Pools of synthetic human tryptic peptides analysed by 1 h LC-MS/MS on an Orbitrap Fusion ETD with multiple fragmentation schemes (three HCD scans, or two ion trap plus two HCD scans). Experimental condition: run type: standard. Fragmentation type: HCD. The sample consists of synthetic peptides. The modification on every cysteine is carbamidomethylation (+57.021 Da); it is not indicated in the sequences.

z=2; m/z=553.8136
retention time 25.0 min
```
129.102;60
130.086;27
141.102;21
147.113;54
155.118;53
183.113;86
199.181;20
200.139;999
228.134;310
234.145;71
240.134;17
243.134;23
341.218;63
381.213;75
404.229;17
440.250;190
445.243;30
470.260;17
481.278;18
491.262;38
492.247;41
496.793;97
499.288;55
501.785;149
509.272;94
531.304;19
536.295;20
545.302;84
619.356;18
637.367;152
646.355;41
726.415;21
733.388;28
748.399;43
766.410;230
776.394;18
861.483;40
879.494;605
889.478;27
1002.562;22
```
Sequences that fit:
* NILEKQFSK, probability 99%
Mods: none | Theoretical neutral mass: 1105.6132 Da | Matched intensity: 86% | Bond coverage: 8 of 8 | Residues the ladder does not order: none
Peak annotations: 129.102 = y(1)-H2O, 130.086 = y(1)-NH3, 147.113 = y(1), 200.139 = a(2), 228.134 = b(2), 234.145 = y(2), 243.134 = internal LE, 341.218 = b(3), 381.213 = y(3), 404.229 = internal KQF, 440.250 = y(7)²⁺, 470.260 = b(4), 491.262 = y(4)-H2O, 492.247 = y(4)-NH3, 496.793 = y(8)²⁺, 499.288 = internal LEKQ, 509.272 = y(4), 545.302 = parent-NH3²⁺, 619.356 = y(5)-H2O, 637.367 = y(5), 726.415 = b(6), 748.399 = y(6)-H2O, 766.410 = y(6), 861.483 = y(7)-H2O, 879.494 = y(7)